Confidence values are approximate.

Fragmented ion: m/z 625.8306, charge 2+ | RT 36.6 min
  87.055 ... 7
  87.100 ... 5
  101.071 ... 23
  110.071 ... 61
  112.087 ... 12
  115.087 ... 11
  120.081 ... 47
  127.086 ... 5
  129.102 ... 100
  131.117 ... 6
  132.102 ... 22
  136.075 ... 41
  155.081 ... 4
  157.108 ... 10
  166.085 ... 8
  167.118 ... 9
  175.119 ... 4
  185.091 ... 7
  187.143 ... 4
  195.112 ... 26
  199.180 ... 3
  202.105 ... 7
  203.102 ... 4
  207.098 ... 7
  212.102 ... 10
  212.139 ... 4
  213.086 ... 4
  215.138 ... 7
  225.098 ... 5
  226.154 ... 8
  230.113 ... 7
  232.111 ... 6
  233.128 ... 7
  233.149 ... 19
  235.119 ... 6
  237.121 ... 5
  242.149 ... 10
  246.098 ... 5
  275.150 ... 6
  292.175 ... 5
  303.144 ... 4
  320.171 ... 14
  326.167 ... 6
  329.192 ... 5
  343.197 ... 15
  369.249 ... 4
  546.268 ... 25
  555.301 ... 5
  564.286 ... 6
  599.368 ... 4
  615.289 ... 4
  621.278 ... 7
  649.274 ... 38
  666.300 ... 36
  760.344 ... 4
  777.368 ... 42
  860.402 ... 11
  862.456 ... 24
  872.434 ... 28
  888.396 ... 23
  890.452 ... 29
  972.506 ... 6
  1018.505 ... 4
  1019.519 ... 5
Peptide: RYPECKLQTL, 0.99
Modified residues: none
Formula: C55H91N15O16S
Precursor mass error: -1.8 ppm
Matched intensity: 41%
Backbone bonds with an ion: 7 of 9
Taxon: Homo sapiens
Neutral mass: 1249.647 Da
Order not fixed by the main ion series: R1-Y2, P3-E4
Peak assignments: y1 (132.102); y2 (233.149); b2 (320.171); b4 (546.268); b5 (649.274); b6 (777.368); b7 (890.452); b8 (1018.505); y2-H2O (215.138); y3-H2O (343.197); b2-NH3 (303.144); b6-NH3 (760.344); b7-H2O (872.434); a2 (292.175); a5 (621.278); a7 (862.456); imm(Q) (101.071); imm(R-NH3) (112.087); imm(Y) (136.075)

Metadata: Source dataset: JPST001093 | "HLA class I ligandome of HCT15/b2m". Sample from Homo sapiens. Was there a digestion step? No, the peptides were measured without protease treatment. Measured on Q Exactive.